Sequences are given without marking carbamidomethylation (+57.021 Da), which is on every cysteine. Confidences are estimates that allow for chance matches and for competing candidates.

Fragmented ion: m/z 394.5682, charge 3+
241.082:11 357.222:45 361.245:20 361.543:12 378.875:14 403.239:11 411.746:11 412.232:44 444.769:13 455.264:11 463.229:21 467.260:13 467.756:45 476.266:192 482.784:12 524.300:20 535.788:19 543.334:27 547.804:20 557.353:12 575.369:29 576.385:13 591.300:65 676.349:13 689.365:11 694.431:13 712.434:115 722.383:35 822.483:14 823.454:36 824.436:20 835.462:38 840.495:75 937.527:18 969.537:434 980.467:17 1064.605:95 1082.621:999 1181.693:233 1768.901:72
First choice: VLEQHK(hib)LTK, probability 0.90
Formula: C53H92N14O16
Explained intensity: 76%
Source protein: Radixin (Rdx, P26043)
Organism: Mus musculus
Precursor neutral mass: 1180.683 Da
Order not shown by the fragments: H5-K6, L7-K9
Fragment matches: 361.25 -> y3, 361.54 -> y8+++, 411.75 -> y6-H2O++, 476.27 -> y7-H2O++, 694.43 -> y5-H2O, 712.43 -> y5, 822.48 -> y6-H2O, 840.50 -> y6, 969.54 -> y7, 1064.61 -> y8-H2O, 1082.62 -> y8, 1181.69 -> parent

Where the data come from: The sample derives from Mus musculus. Conditions of this sample: material: kidney. Enzyme used for proteolysis: trypsin. MS instrument: timsTOF Pro. Note that fragments of known charge are reported as if singly charged.